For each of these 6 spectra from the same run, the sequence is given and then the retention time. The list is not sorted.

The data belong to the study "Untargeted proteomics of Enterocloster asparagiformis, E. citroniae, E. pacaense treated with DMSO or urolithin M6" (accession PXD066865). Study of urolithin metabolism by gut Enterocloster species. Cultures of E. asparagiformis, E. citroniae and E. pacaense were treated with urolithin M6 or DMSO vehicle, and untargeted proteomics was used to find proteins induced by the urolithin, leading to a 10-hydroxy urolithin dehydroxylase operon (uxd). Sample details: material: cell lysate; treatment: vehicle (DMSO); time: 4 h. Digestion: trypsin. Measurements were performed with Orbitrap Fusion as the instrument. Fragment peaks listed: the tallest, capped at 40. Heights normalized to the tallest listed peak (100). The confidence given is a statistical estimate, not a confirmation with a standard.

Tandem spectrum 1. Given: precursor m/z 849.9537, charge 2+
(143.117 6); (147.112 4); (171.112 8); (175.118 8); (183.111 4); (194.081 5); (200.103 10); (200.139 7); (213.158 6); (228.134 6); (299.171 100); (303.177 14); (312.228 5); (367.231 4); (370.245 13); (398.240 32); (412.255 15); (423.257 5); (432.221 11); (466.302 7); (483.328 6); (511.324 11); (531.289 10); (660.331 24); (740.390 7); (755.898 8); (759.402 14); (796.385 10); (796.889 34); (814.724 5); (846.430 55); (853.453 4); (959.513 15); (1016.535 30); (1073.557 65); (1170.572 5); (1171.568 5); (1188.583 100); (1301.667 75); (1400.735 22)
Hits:
- VAQVLDGGLSVEVEGAR (99%)
Peaks accounted for:
| m/z | ion |
|---|---|
| 1188.583 | y12 |
| 299.171 | b3 |
| 1301.667 | y13 |
| 1073.557 | y11 |
| 846.430 | y8 |
| 398.240 | b4 |
| 1016.535 | y10 |
| 660.331 | y6 |
| 1400.735 | y14 |
| 959.513 | y9 |
| 412.255 | internal AQVL |
| 759.402 | y7 |
| 303.177 | y3 |
| 370.245 | a4 |
| 511.324 | b5 |
| 432.221 | y4 |
| 531.289 | y5 |
| 200.103 | internal AQ |
| 171.112 | b2 |
| 755.898 | y15-18(2+) |
| 175.118 | y1 |
| 200.139 | internal QV-28 |
| 740.390 | b8 |
| 213.158 | internal VL |
| 483.328 | a5 |
| 143.117 | a2 |
| 228.134 | internal QV |
| 1171.568 | y12-18 iso1 |
| 1170.572 | y12-18 |
Recorded at 99.1 min

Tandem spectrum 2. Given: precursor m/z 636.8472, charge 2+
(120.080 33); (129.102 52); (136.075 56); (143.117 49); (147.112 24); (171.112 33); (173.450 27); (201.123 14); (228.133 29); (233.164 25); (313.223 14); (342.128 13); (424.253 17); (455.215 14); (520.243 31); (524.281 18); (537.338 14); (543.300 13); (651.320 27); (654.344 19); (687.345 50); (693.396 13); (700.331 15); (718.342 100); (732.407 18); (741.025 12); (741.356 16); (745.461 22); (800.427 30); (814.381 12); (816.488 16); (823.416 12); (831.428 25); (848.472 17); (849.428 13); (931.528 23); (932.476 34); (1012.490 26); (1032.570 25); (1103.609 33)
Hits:
- GLGLTLPTPM[Oxidation]EK (99%)
Peaks accounted for:
| m/z | ion |
|---|---|
| 718.342 | y6 |
| 129.102 | y1-18 |
| 143.117 | a2 |
| 932.476 | y8 |
| 171.112 | b2 |
| 520.243 | y4 |
| 228.133 | b3 |
| 831.428 | y7 |
| 147.112 | y1 |
| 654.344 | y6-64 |
| 424.253 | b5-18 |
| 700.331 | y6-18 |
| 537.338 | b6-18 |
Probably co-isolated: AVATDAGVLMVVK, 2+, precursor 637.36. Ions: y7 745.461, y9 931.528, y10 1032.570, y11 1103.609
Recorded at 97.0 min

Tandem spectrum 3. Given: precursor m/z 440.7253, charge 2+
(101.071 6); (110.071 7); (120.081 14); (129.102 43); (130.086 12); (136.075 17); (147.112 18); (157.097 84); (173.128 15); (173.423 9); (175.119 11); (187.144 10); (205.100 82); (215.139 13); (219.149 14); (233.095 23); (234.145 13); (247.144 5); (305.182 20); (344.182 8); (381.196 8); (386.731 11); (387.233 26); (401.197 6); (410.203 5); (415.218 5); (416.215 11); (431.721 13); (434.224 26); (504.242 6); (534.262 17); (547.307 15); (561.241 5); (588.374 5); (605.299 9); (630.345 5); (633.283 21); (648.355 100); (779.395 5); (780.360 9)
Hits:
- TMTIEASK (99%)
Peaks accounted for:
| m/z | ion |
|---|---|
| 648.355 | y6 |
| 205.100 | a2 |
| 129.102 | y1-18 |
| 434.224 | y4 |
| 233.095 | b2 |
| 305.182 | y3 |
| 147.112 | y1 |
| 547.307 | y5 |
| 215.139 | internal TI |
| 431.721 | p-18(2+) |
| 234.145 | y2 |
| 130.086 | y1-17 |
| 416.215 | y4-18 |
| 187.144 | internal TI-28 |
| 344.182 | internal TIE |
| 381.196 | y7-18(2+) |
| 415.218 | internal TIEA |
| 779.395 | y7 |
| 630.345 | y6-18 |
Recorded at 42.7 min

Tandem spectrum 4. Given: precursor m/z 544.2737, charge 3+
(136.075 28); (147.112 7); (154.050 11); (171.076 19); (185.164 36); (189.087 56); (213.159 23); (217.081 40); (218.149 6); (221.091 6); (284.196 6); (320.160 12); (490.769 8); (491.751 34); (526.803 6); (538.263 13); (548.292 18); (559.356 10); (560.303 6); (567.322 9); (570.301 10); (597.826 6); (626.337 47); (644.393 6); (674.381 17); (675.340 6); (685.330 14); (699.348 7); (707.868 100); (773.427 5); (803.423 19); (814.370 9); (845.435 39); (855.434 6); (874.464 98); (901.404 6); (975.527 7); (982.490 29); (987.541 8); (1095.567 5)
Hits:
- SEYGVIHGLDVENAK (99%)
Peaks accounted for:
| m/z | ion |
|---|---|
| 707.868 | y13(2+) |
| 189.087 | a2 |
| 626.337 | y12(2+) |
| 217.081 | b2 |
| 845.435 | y8 |
| 185.164 | internal VI-28 |
| 491.751 | y9(2+) |
| 982.490 | y9 |
| 136.075 | imm(Y) |
| 213.159 | internal VI |
| 548.292 | y10(2+) |
| 320.160 | internal YGV |
| 147.112 | y1 |
| 699.348 | y13-17(2+) |
| 560.303 | y5 |
| 597.826 | y11(2+) |
| 218.149 | y2 |
| 221.091 | internal YG |
| 1095.567 | y10 |
Recorded at 80.0 min

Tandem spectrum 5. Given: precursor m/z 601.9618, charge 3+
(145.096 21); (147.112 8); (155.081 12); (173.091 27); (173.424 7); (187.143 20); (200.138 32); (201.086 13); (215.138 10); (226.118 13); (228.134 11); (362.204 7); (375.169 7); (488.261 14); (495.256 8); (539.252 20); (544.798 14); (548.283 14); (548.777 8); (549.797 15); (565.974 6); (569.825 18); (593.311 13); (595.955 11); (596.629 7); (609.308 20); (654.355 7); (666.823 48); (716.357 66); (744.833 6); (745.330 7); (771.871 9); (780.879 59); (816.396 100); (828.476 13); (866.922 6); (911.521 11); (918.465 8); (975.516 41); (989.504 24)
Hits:
- ATAEVDEEQARELSQK (99%)
Peaks accounted for:
| m/z | ion |
|---|---|
| 816.396 | y14(2+) |
| 716.357 | y12(2+) |
| 780.879 | y13(2+) |
| 666.823 | y11(2+) |
| 173.091 | b2 |
| 145.096 | a2 |
| 609.308 | y10(2+) |
| 201.086 | internal AE |
| 226.118 | b3-18 |
| 155.081 | b2-18 |
| 595.955 | p-18(3+) |
| 771.871 | y13-18(2+) |
| 147.112 | y1 |
| 362.204 | y3 |
| 866.922 | y15(2+) |
Recorded at 56.6 min

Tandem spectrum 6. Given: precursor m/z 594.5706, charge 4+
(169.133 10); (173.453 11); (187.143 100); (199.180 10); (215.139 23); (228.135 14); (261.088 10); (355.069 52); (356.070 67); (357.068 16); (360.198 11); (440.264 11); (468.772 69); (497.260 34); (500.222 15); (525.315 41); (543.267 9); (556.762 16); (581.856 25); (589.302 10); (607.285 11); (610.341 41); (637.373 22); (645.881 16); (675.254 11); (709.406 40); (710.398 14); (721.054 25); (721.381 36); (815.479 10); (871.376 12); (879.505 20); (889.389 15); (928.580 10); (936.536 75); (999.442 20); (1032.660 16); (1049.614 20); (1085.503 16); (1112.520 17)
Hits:
- TLNM[Oxidation]EHFPVQLIGGIVLHQGR (99%)
Peaks accounted for:
| m/z | ion |
|---|---|
| 187.143 | a2 |
| 936.536 | y9 |
| 468.772 | y9(2+) |
| 610.341 | y5 |
| 525.315 | y10(2+) |
| 709.406 | y6 |
| 721.381 | y19(3+) iso1 |
| 497.260 | y4 |
| 581.856 | y11(2+) |
| 721.054 | y19(3+) |
| 215.139 | b2 |
| 637.373 | y12-17(2+) |
| 879.505 | y8 |
| 1049.614 | y10 |
| 645.881 | y12(2+) |
| 1085.503 | b9 |
| 889.389 | b7 |
| 228.135 | internal LN |
| 871.376 | b7-18 |
| 607.285 | b10(2+) |
| 360.198 | y3 |
| 440.264 | y8(2+) |
| 543.267 | b9(2+) |
Recorded at 116.6 min